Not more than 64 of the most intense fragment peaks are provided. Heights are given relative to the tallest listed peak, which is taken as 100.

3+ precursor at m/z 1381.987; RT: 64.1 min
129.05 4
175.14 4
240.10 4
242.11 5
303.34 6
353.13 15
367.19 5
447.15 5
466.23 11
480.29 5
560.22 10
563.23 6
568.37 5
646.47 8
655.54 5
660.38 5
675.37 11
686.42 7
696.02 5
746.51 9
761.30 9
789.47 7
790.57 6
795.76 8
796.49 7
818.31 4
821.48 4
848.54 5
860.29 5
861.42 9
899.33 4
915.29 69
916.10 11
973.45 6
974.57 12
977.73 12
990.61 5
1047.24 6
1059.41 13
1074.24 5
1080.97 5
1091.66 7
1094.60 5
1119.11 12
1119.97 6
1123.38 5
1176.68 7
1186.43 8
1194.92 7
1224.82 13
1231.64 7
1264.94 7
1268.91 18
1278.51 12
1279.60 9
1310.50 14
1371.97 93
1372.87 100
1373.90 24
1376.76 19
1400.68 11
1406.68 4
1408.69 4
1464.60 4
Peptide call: TNHIGHTGYLNTVTVSPDGSLCASGGKDGQAMLWDLNEGK 0.99
Modified residues: none | Formula: C176H275N51O61S2 | Cleavages seen: 18 of 39 | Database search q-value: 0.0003 | From protein: Small ribosomal subunit protein RACK1 (Rack1, P68040) | Location: 186-225 | Organism: Mus musculus | Neutral mass: 4142.939 Da | Residues the ladder does not order: T1-N2, G5-H6, Y9-L10, N11-T12, T14-V15, P17-D18, G19-S20, L21-M32, N37-K40
Assigned peaks: 1268.91 is y25(2+) | 353.13 is b3 | 1310.50 is y38(3+) | 1224.82 is y24(2+) | 974.57 is y8 | 1119.11 is y22(2+) | 675.37 is y6 | 466.23 is b4 | 560.22 is y5 | 746.51 is y22(3+) or b14-H2O(2+) | 861.42 is y7 | 761.30 is b7 | 1047.24 is y20(2+) | 1094.60 is b10 | 848.54 is b16(2+) | 447.15 is y4 | 660.38 is b6 | 655.54 is b12(2+) | 129.05 is y1-H2O | 1408.69 is b13 | 818.31 is b8

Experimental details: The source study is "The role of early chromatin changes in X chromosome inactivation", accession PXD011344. Taxon: Mus musculus. enzyme=trypsin. Instrument used: Orbitrap Fusion. Fragmentation used: HCD. Expect fragment mass errors of up to 0.5 m/z.